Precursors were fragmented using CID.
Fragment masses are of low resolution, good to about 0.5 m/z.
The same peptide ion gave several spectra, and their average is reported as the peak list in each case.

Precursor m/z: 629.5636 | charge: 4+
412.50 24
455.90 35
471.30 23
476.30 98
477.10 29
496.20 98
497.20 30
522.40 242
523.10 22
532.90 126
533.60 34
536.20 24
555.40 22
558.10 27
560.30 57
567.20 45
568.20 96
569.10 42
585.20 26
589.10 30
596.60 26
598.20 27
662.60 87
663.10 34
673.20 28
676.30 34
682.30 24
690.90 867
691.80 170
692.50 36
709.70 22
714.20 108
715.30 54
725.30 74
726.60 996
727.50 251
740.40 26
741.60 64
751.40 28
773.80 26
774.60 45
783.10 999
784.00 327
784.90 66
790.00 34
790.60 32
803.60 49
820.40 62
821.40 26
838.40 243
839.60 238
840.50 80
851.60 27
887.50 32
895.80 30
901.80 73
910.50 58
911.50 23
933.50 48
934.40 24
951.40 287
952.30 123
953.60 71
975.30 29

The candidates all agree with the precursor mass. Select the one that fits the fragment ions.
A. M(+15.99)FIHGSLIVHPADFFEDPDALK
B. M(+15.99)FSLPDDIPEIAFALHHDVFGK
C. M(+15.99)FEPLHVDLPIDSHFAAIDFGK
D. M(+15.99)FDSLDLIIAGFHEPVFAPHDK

M(+15.99)FDSLDLIIAGFHEPVFAPHDK, option D. Ion types: b and y; matched: 5 for A, 5 for B, 5 for C and 25 for D.

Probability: 99%
Peak assignments:
- 783.10: y14^2
- 726.60: y13^2
- 690.90: y12^2
- 951.40: b8
- 838.40: b7
- 522.40: y14^3
- 532.90: b9^2
- 952.30: b8 iso1
- 714.20: y6
- 476.30: b8^2
- 496.20: y4
- 662.60: y11^2
- 725.30: b6
- 910.50: y8
- 715.30: y6 iso1
- 567.20: y5
- 911.50: y8 iso1